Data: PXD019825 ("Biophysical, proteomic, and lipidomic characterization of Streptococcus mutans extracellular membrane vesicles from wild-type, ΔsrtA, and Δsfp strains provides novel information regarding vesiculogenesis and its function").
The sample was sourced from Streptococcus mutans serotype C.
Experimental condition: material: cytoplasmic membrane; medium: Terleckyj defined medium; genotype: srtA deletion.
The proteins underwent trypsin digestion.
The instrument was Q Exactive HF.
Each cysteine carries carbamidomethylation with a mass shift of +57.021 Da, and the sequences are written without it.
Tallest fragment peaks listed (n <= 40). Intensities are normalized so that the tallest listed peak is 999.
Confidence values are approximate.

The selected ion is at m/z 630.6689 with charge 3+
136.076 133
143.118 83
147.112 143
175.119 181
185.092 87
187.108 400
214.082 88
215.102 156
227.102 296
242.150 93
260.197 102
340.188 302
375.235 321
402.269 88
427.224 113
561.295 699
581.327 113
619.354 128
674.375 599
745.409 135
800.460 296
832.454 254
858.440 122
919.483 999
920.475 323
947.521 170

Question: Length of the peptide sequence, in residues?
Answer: Peptide length = 17 residues.

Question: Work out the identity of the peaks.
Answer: 175.119 = y1 +R, 375.235 = y3 +SL, 561.295 = y5 +AD, 674.375 = y6 +I, 745.409 = y7 +A, 832.454 = y8 +S, 919.483 = y9 +S, 858.440 = b7, 185.092 = b3-18^2

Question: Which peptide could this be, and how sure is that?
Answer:
- EKELMNLISSAIADSLR (prob. 99%)

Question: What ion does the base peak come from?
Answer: Ion y9 is the peak at m/z 919.483: the last 9 residues (SSAIADSLR), charge 1+.